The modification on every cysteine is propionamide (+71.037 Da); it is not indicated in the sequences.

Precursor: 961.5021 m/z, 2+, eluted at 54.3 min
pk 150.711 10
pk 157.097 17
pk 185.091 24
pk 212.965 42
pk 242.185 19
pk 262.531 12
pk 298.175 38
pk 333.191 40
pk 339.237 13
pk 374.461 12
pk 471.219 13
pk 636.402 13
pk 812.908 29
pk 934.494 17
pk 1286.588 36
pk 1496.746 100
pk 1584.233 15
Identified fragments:
y2 +WK 333.191
y10 1286.588
y12 +PL 1496.746
y13²⁺ +K 812.908
b2 +SP 185.091
b3 +L 298.175
b6 +KPL 636.402
a2 157.097
internal LK 242.185
internal PLK 339.237
internal DQQV 471.219
Proposed sequence: SPLKPLPQEDQQVEWK
ID confidence: strong
Mods: none
Formula: C87H136N22O27
Theoretical neutral mass: 1920.9945 Da
Matched intensity: 76%
Cleavages seen: 5 of 15
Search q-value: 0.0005
Protein match: Lysophosphatidic acid phosphatase type 6 (ACP6, A6H757)
Position in protein: 63-78

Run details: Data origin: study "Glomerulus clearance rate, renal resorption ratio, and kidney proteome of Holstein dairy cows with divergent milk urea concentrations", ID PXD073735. Taxonomy: Bos taurus. Experimental condition: strain: German Holstein; material: kidney cortex and medulla; medium: total mixed ration, 15% crude protein. The enzyme used for digestion was trypsin. Data acquired on Q Exactive HF.